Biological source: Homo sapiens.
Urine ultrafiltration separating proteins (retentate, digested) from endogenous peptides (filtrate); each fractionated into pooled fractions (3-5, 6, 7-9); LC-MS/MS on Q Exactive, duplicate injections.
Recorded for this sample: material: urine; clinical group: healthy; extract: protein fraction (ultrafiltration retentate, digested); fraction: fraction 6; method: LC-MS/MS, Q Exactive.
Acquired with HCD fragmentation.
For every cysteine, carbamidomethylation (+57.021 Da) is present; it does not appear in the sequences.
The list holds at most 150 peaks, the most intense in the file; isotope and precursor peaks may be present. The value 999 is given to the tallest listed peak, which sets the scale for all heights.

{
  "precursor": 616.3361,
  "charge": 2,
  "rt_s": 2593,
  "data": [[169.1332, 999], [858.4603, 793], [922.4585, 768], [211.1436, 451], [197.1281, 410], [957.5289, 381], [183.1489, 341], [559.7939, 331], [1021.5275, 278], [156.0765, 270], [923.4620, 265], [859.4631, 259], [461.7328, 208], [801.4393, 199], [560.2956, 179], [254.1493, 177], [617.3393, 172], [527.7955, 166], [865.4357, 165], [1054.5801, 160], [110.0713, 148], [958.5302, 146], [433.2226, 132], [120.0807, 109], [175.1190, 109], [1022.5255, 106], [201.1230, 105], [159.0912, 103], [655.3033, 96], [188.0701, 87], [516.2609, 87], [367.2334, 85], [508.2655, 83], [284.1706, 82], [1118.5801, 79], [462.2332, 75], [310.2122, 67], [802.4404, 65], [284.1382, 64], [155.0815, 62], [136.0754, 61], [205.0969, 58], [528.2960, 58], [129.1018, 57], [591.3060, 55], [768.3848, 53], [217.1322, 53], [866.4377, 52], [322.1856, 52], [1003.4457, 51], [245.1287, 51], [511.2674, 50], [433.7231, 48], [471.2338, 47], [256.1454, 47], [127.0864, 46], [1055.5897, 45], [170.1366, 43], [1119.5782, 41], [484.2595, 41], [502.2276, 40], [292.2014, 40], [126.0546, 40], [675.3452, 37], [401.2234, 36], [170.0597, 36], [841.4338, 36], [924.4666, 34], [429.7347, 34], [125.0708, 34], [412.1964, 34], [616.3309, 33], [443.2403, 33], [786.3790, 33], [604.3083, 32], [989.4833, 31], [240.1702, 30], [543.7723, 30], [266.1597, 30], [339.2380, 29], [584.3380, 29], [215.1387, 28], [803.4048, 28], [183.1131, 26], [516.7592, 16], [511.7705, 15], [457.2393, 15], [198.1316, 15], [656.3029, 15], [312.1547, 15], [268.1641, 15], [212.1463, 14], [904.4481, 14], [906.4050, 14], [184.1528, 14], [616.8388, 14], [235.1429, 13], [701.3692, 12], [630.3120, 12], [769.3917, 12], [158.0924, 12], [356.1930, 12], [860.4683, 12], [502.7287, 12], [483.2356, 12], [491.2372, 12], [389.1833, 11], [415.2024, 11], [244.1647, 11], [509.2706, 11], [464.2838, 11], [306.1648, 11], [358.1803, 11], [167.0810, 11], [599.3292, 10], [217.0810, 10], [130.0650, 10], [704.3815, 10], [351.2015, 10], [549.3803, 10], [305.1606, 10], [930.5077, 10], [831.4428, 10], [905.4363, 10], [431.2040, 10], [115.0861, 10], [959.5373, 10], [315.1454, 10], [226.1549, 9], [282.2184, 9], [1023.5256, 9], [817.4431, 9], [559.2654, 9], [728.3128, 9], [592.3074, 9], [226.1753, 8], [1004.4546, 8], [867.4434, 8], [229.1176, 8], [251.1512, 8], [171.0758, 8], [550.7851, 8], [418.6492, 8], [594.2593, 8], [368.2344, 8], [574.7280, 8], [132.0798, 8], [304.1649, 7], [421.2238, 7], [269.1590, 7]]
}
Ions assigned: 175.1190: y1 +R, 322.1856: y2 +F, 508.2655: y3 +W, 655.3033: y4 +M[+15.9949], 768.3848: y5 +I, 865.4357: y6 +P, 433.2226: y6++, 922.4585: y7 +G, 461.7328: y7++, 1021.5275: y8 +V, 511.2674: y8++, 1118.5801: y9 +P, 559.7939: y9++, 211.1436: b2 +IP, 310.2122: b3 +V, 367.2334: b4 +G, 464.2838: b5 +P, 158.0924: y1-NH3, 305.1606: y2-NH3, 491.2372: y3-NH3, 591.3060: y4-CH4SO, 801.4393: y6-CH4SO, 401.2234: y6-CH4SO++, 858.4603: y7-CH4SO, 905.4363: y7-NH3, 429.7347: y7-CH4SO++, 957.5289: y8-CH4SO, 1054.5801: y9-CH4SO, 527.7955: y9-CH4SO++, 292.2014: b3-H2O, 183.1489: a2, 282.2184: a3, 339.2380: a4, 584.3380: prec-CH4SO++, 616.3309: prec++, 254.1493: int(PVG), 268.1641: int(GPI), 351.2015: int(PVGP), 358.1803: int(PIM[+15.9949]), 415.2024: int(GPIM[+15.9949]), 120.0807: imm. F, 159.0912: imm. W, 184.1528: a2 13C, 212.1463: b2 13C, 368.2344: b4 13C, 433.7231: y6++ 13C, 462.2332: y7++ 13C, 509.2706: y3 13C, 511.7705: y8++ 13C, 528.2960: y9-CH4SO++ 13C, 560.2956: y9++ 13C, 592.3074: y4-CH4SO 13C, 656.3029: y4 13C, 769.3917: y5 13C, 802.4404: y6-CH4SO 13C, 859.4631: y7-CH4SO 13C, 860.4683: y7-CH4SO 13C2, 866.4377: y6 13C, 867.4434: y6 13C2, 923.4620: y7 13C, 924.4666: y7 13C2, 958.5302: y8-CH4SO 13C, 959.5373: y8-CH4SO 13C2, 1022.5255: y8 13C, 1023.5256: y8 13C2, 1055.5897: y9-CH4SO 13C, 1119.5782: y9 13C
Likeliest peptide: IPVGPIM[+15.9949]WFR
Confidence in the match: 99%
Close rivals: none
Modified residues: oxidation on M7
Molecular formula: C60H90N14O12S
Mass error: -0.6 ppm
Bond coverage: 9 of 9